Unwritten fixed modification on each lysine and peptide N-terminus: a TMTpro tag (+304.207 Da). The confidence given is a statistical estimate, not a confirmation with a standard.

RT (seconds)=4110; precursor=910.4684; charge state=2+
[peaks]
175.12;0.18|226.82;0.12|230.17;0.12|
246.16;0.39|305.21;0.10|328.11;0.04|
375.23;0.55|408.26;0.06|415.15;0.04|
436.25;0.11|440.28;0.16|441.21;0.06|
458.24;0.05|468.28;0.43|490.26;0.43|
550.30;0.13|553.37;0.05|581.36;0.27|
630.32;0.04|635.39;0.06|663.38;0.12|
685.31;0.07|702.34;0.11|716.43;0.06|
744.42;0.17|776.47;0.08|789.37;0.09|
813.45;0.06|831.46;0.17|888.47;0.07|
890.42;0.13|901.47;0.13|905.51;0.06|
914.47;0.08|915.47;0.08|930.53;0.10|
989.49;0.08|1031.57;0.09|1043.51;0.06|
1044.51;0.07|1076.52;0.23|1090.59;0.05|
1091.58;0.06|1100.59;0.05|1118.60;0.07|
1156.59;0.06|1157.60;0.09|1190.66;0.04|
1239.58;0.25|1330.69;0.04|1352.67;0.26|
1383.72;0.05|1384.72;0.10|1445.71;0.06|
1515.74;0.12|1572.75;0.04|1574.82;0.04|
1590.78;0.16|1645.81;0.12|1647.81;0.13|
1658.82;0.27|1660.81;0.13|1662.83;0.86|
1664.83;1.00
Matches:
- YLYSVTSPDDSLR - very high, 99%
Elemental formula: C75[13C]7H127N17[15N]2O27 | Mass error: -5.6 ppm | Matched intensity: 47% | Bond coverage: 10 of 12 | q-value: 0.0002 | Measured neutral mass: 1818.922 Da | Order not fixed by the main ion series: P8-D9, S11-L12
Identified fragments:
175.12	y1
375.23	y3
490.26	y4
702.34	y6
789.37	y7
890.42	y8
989.49	y9
1076.52	y10
1239.58	y11
1352.67	y12
468.28	b1
581.36	b2
744.42	b3
831.46	b4
930.53	b5
1031.57	b6
1118.60	b7
1330.69	b9
1445.71	b10
685.31	y6-NH3
813.45	b4-H2O
1100.59	b7-H2O
440.28	a1
553.37	a2
716.43	a3
901.47	precursor-H2O++
328.11	internal PDD
415.15	internal SPDD
305.21	intact tag
Probably mixed in: MNIIEANVATPDAR [z=2] - y2 246.16, y4 458.24, b2 550.30, y6 630.32, b3 663.38, b4 776.47, b5 905.51, y9 914.47, y10 1043.51, b7 1090.59, y11 1156.59, y13 1383.72

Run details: Protease: trypsin. Measured on Orbitrap Fusion Lumos.